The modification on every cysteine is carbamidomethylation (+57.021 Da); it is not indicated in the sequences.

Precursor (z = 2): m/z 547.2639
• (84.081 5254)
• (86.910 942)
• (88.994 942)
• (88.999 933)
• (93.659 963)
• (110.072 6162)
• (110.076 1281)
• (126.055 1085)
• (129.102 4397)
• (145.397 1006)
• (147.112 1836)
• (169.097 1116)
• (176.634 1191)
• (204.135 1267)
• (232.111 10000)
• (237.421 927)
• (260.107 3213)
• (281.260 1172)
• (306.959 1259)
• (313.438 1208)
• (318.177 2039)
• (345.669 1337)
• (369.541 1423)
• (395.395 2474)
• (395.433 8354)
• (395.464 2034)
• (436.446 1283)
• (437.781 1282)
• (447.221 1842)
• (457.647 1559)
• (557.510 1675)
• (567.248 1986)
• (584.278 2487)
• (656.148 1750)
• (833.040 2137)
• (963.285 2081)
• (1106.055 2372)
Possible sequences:
- CVIHHENGK (99%)
PTMs: only the fixed ones; Elemental formula: C45H72N16O14S; Calculated monoisotopic mass: 1092.5135 Da; Precursor mass error: -0.2 ppm; Matched intensity: 48%; Bonds covered: 6 of 8; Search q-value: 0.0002; Source protein: Aconitate hydratase, mitochondrial (A0A3Q0KGR3); Taxon: Schistosoma mansoni; Neutral mass: 1092.513 Da
Annotation: 232.11 a2 | 110.07 imm(H) | 84.08 imm(K-NH3) | 129.10 y1-H2O | 260.11 b2 | 584.28 y5 | 318.18 y3 | 567.25 y5-NH3 | 447.22 y4 | 147.11 y1 | 204.14 y2

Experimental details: This one is from Schistosoma mansoni. Recorded for this sample: material: esophageal fragment; time: adult, 45 days after mouse infection. Proteolytic enzyme: trypsin.